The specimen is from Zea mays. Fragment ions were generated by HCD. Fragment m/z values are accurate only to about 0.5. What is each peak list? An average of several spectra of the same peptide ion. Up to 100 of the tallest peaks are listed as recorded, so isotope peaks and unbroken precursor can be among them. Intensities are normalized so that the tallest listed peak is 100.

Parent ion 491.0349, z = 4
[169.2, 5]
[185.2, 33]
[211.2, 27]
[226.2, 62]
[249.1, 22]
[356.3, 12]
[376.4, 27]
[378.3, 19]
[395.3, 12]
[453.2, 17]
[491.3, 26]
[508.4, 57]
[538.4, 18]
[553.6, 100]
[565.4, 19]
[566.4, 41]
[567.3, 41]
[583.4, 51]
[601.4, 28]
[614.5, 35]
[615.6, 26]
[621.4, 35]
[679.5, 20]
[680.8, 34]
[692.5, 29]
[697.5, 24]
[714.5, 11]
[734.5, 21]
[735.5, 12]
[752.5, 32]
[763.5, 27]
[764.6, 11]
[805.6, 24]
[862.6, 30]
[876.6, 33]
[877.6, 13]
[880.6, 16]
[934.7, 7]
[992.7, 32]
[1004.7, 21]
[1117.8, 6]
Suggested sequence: LNNTGTLAALLQHELKPK (90%)
Modifications: none | Elemental formula: C87H149N25O26 | Monoisotopic mass: 1960.1106 Da | Matched intensity: 42% | Residues the ladder does not order: L1-T6, L11-Q12, E14-K18
Interpreted peaks:
- 211.2: b2-17
- 226.2: y2-18
- 376.4: y6^2+
- 553.6: y9^2+
- 583.4: b6-18
- 601.4: b6
- 614.5: y5
- 680.8: y12^2+
- 697.5: b7-17
- 714.5: b7
- 734.5: y6-17
- 735.5: y6-17 iso1
- 992.7: y8